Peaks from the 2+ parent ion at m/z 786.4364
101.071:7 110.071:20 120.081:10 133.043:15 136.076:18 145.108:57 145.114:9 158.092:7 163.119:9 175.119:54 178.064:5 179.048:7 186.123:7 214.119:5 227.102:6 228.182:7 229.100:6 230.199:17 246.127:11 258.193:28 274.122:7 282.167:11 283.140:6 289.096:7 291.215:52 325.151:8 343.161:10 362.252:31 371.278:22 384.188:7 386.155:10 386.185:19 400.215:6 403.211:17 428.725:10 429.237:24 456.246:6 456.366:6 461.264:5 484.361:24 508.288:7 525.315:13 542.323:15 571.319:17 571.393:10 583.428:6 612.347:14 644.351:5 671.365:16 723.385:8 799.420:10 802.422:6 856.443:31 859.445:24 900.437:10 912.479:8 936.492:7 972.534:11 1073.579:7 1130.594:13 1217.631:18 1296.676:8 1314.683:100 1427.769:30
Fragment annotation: y1 +R (175.119), y3 +PM (403.211), y5 +QL (644.351), y7 +SA (802.422), y8 +G (859.445), y9 +L (972.534), y10 +T (1073.579), y11 +G (1130.594), y12 +S (1217.631), y13 +P (1314.683), b1 +[+144.1021]-L (258.193), y1-NH3 (158.092), y3-NH3 (386.185), y13-H2O (1296.676), a1 (230.199), PSGT internal (343.161), PSGTL internal (456.246), imm(Q) (101.071), whole tag (145.108)
Candidate: [+144.1021]-LPSGTLGSAQLPMR - 0.99
Modifications: an iTRAQ 4-plex tag on the N-terminus
Formula: C65[13C]3H118N19[15N]O20S
Precursor mass error: -2.6 ppm
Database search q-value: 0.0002
Protein match: Receptor accessory protein 6 (Reep6, D3YTR1)
Organism: Mus musculus

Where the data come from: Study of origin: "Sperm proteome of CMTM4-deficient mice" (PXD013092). Derived from Mus musculus. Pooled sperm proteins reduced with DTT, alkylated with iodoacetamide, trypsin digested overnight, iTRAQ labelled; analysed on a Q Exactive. The sample: material: sperm; itraq mix: Cmtm4 knockout and wild type. Proteins were subjected to digestion with trypsin. MS used: Q Exactive.